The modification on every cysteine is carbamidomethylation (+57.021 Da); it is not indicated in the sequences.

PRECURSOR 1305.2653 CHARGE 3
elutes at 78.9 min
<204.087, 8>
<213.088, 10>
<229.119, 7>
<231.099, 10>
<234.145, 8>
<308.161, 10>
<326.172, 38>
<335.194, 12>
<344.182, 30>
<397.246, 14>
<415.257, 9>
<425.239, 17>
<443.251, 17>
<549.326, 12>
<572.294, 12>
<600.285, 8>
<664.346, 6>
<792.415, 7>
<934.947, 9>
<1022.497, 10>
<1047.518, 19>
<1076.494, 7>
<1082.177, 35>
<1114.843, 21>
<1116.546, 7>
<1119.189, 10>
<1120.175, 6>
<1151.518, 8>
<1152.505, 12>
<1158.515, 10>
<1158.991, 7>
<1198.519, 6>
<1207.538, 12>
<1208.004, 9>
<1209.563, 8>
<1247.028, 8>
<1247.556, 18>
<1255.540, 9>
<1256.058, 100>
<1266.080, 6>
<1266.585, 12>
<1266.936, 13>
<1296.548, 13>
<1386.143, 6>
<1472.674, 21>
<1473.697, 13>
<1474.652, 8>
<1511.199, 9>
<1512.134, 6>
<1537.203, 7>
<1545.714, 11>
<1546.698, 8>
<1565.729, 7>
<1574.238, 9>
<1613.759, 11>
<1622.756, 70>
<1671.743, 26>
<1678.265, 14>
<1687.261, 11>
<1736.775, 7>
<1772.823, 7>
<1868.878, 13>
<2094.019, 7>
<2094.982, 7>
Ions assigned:
234.145	y2+
335.194	y3+
549.326	y5+
664.346	y6+
792.415	y7+
1022.497	y9+
1472.674	y13+
1868.878	y17+
934.947	y17++
2094.019	y19+
1047.518	y19++
1266.080	y23++
1511.199	y27++
1671.743	y30++
231.099	b2+
344.182	b3+
443.251	b4+
572.294	b5+
1255.540	b11+
1545.714	y28-H3PO4++
1574.238	y29-H3PO4++
1622.756	y30-H3PO4++
1687.261	y31-H3PO4++
213.088	b2-H2O+
326.172	b3-H2O+
425.239	b4-H2O+
415.257	a4+
229.119	int. VE
1266.585	y23++ 13C
Rank 1: ETLVEPGS(+79.97)FSQQNGEHPKPALDTGYETEQDTITSK
Confidence: moderate
Competing matches: ETLVEPGSFS(+79.97)QQNGEHPKPALDTGYETEQDTITSK (very low)
Taxon: Homo sapiens
Neutral mass: 3912.774 Da

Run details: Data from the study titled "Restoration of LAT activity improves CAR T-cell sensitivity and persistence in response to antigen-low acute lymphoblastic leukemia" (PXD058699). organism=Homo sapiens. Sample details: strain: Jurkat (CD22BBz CAR clone) co-incubated with NALM6; material: cells; time: 15 min co-incubation; extract: phosphopeptides (TiO2 and Fe-NTA enrichment); fraction: high pH fraction 6. Digestion of the proteins employed trypsin. Mass spectrometer: Q Exactive HF-X. Fragmentation method: HCD.